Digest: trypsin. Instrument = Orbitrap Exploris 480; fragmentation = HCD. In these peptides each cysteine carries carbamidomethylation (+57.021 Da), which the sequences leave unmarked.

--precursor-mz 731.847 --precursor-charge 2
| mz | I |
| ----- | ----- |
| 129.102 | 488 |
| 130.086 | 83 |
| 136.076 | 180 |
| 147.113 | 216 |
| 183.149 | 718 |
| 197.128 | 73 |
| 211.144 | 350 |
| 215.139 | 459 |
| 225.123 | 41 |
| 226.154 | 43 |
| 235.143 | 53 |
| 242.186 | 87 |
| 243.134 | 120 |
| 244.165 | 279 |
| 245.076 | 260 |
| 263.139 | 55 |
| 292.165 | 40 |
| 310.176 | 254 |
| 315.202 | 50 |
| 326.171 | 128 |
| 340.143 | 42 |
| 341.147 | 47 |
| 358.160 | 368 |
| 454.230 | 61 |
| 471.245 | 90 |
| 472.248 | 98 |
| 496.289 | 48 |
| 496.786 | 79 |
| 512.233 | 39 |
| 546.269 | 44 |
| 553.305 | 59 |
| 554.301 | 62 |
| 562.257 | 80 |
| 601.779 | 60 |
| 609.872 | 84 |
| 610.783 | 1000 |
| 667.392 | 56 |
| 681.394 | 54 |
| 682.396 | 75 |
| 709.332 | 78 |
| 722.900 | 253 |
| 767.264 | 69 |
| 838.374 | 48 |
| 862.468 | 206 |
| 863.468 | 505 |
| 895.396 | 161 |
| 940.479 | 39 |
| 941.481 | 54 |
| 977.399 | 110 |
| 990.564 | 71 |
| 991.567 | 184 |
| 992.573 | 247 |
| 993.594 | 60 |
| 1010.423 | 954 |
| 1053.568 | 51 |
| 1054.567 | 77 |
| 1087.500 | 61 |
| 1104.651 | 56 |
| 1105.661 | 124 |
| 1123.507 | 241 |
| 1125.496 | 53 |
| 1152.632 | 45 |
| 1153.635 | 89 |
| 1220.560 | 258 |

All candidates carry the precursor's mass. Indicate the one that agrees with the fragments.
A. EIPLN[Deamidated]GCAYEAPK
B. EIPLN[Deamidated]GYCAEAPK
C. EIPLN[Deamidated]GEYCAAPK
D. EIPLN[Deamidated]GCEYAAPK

Option C.

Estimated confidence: 0.99
Peak identities:
129.102 y1-H2O
130.086 y1-NH3
136.076 imm Y
147.113 y1
183.149 internal IP-CO
211.144 internal IP
215.139 a2
225.123 b2-H2O
226.154 y2-H2O
243.134 b2
244.165 y2
315.202 y3
326.171 internal PLN[Deamidated]
512.233 internal PLN[Deamidated]GE
546.269 y5
562.257 y10^2
601.779 y11-H2O^2
610.783 y11^2
709.332 y6
838.374 y7
895.396 y8
1010.423 y9
1123.507 y10
1220.560 y11